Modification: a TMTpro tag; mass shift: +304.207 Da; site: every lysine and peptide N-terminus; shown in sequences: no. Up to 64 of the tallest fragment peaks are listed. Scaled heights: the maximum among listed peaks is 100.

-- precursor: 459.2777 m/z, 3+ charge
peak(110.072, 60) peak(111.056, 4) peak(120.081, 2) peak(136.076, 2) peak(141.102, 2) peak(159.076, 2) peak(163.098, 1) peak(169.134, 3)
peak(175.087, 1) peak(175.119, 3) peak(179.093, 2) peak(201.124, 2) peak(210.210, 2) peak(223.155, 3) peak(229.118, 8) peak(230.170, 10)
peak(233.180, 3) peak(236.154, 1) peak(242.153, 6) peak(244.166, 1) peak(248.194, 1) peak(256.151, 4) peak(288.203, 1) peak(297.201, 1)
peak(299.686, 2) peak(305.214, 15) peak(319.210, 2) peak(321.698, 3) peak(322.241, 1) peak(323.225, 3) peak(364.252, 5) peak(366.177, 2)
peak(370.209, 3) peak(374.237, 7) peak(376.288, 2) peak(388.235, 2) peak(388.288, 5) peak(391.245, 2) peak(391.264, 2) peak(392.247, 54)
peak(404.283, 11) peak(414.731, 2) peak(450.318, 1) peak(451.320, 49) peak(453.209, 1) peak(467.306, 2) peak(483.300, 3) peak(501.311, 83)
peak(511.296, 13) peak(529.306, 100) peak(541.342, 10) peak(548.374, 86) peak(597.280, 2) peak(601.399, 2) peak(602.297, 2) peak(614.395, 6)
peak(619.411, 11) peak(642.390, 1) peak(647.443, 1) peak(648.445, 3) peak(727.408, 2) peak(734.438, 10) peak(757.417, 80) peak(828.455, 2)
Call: SHIDAPK (0.99)
Chemical formula: C49[13C]14H104N12[15N]4O17 | Error: -0.3 ppm | Bonds covered: 6 of 6 | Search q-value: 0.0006 | Observed mass: 1374.811 Da | Cleavage: one end was not made by the enzyme | Order not fixed by the main ion series: none
Labelled peaks:
peak(110.072, 60)(immonium H) peak(111.056, 4)(?) peak(120.081, 2)(?) peak(136.076, 2)(?) peak(141.102, 2)(?) peak(159.076, 2)(?) peak(163.098, 1)(?) peak(169.134, 3)(?)
peak(175.087, 1)(?) peak(175.119, 3)(?) peak(179.093, 2)(?) peak(201.124, 2)(int. ID-CO) peak(210.210, 2)(?) peak(223.155, 3)(?) peak(229.118, 8)(int. ID) peak(230.170, 10)(?)
peak(233.180, 3)(?) peak(236.154, 1)(?) peak(242.153, 6)(?) peak(244.166, 1)(?) peak(248.194, 1)(?) peak(256.151, 4)(b2-H2O(2+)) peak(288.203, 1)(?) peak(297.201, 1)(?)
peak(299.686, 2)(?) peak(305.214, 15)(intact tag) peak(319.210, 2)(?) peak(321.698, 3)(b3(2+)) peak(322.241, 1)(?) peak(323.225, 3)(?) peak(364.252, 5)(a1) peak(366.177, 2)(int. HID)
peak(370.209, 3)(b4-H2O(2+)) peak(374.237, 7)(?) peak(376.288, 2)(?) peak(388.235, 2)(?) peak(388.288, 5)(?) peak(391.245, 2)(?) peak(391.264, 2)(?) peak(392.247, 54)(b1)
peak(404.283, 11)(?) peak(414.731, 2)(b5(2+)) peak(450.318, 1)(?) peak(451.320, 49)(y1) peak(453.209, 1)(?) peak(467.306, 2)(?) peak(483.300, 3)(?) peak(501.311, 83)(a2)
peak(511.296, 13)(b2-H2O) peak(529.306, 100)(b2) peak(541.342, 10)(?) peak(548.374, 86)(y2) peak(597.280, 2)(?) peak(601.399, 2)(y3-H2O) peak(602.297, 2)(?) peak(614.395, 6)(a3)
peak(619.411, 11)(y3) peak(642.390, 1)(b3) peak(647.443, 1)(?) peak(648.445, 3)(?) peak(727.408, 2)(?) peak(734.438, 10)(y4) peak(757.417, 80)(b4) peak(828.455, 2)(b5)

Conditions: Source organism: Homo sapiens. Peptides were generated by digestion with trypsin. The instrument was Q Exactive HF-X. These are deconvoluted peaks, so an ion of higher charge, the precursor included, can appear at its 1+ m/z.